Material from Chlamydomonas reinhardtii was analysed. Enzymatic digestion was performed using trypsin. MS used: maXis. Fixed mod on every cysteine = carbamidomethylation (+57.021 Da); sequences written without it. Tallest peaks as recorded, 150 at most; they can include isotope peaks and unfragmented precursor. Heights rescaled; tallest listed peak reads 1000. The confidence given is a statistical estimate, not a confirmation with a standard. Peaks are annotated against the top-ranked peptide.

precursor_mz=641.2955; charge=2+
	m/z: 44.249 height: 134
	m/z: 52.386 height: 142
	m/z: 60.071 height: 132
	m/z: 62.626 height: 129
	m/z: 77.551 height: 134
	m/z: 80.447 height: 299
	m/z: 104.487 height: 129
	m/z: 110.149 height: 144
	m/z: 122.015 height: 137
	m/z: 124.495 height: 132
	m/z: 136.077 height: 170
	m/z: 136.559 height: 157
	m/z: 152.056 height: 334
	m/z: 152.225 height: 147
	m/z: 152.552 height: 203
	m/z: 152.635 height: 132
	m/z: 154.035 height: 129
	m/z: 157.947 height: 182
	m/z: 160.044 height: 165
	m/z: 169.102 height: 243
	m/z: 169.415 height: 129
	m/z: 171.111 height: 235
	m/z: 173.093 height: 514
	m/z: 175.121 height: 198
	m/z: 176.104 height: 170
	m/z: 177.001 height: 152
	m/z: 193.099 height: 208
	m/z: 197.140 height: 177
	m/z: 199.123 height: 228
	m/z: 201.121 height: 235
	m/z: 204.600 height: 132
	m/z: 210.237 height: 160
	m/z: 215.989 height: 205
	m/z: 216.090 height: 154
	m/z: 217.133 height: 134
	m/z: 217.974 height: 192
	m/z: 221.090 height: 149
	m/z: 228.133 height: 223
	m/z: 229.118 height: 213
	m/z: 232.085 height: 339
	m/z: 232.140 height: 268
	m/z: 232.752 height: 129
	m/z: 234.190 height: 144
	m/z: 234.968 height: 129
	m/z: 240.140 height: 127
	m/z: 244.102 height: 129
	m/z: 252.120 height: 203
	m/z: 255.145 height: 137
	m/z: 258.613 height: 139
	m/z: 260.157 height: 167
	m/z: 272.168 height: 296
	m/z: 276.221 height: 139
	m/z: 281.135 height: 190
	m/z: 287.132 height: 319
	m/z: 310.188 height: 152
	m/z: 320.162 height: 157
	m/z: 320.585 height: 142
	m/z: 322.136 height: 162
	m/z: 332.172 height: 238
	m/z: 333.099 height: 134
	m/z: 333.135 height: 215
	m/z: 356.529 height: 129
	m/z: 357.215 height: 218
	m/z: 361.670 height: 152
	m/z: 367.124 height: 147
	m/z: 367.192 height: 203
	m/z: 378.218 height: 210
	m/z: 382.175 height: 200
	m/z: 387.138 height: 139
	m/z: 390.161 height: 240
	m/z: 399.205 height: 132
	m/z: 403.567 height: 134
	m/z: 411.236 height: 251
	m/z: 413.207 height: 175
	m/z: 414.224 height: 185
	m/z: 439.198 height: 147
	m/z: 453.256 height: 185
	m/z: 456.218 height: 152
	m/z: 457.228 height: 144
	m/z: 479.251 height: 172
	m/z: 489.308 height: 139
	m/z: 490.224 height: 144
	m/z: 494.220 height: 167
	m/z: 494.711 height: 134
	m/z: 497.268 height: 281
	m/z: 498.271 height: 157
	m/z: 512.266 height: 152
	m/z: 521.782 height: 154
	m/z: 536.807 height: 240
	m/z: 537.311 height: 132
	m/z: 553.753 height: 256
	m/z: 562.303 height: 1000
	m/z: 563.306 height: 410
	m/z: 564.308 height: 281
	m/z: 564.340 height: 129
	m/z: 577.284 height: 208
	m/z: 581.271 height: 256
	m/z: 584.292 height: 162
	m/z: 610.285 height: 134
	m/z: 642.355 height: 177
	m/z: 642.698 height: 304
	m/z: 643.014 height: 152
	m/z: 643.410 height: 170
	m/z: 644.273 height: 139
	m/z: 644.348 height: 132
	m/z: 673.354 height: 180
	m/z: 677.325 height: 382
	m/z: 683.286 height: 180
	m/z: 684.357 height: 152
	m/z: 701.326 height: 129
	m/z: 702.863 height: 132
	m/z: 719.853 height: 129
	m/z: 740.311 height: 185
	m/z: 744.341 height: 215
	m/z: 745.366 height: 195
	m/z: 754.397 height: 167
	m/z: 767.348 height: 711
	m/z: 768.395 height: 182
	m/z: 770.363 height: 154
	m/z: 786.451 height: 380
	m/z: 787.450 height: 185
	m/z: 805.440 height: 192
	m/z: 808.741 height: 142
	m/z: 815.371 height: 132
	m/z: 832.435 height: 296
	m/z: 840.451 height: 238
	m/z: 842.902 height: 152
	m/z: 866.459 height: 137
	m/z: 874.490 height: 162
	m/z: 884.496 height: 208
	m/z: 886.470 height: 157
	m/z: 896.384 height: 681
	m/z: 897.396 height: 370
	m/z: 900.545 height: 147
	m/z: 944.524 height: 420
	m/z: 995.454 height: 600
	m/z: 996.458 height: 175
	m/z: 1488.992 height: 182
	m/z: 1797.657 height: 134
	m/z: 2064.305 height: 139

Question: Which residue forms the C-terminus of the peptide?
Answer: R, that is, arginine.

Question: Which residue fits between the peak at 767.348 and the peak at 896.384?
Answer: The match is glutamate (E): gap 129.036, residue mass 129.043.

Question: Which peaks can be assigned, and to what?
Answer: 175.12 y1, 232.14 y2, 581.27 y5, 767.35 y6, 896.38 y7, 995.45 y8, 287.13 b3, 701.33 b6, 553.75 y9-NH3^2, 136.08 imm. Y, 897.40 y7 iso1, 996.46 y8 iso1

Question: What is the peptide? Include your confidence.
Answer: SAQVEWGYEGR (very strong)